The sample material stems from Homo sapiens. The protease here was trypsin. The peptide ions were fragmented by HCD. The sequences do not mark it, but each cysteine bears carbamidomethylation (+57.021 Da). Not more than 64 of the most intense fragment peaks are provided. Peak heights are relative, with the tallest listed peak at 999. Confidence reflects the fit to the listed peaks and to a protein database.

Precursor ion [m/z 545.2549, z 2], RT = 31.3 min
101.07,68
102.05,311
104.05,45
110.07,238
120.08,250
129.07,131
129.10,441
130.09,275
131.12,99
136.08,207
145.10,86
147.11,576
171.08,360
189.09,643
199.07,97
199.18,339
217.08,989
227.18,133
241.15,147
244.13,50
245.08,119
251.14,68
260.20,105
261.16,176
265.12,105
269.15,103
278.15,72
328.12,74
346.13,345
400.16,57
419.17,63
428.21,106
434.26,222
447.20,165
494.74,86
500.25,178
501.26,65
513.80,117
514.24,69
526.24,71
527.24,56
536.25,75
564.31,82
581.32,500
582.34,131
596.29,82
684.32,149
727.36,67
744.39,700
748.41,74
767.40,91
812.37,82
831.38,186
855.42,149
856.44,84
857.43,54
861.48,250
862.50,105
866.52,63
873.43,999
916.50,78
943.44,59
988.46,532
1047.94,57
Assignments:
y1 147.11
y2 278.15
y3 434.26
y4 581.32
y5 744.39
y6 873.43
y7 988.46
b2 217.08
b3 346.13
y1-H2O 129.10
y1-NH3 130.09
y5-NH3 727.36
y6-H2O 855.42
y6-H2O^2+ 428.21
b2-H2O 199.07
b3-H2O 328.12
a2 189.09
p-H2O^2+ 536.25
internal DE 245.08
E immonium 102.05
M immonium 104.05
F immonium 120.08
Y immonium 136.08
Likeliest peptide: TDEYFRMK, 0.99
Modifications: none; Monoisotopic mass: 1088.4961 Da; Error: -0.8 ppm; Explained intensity: 62%; Bond coverage: 7 of 7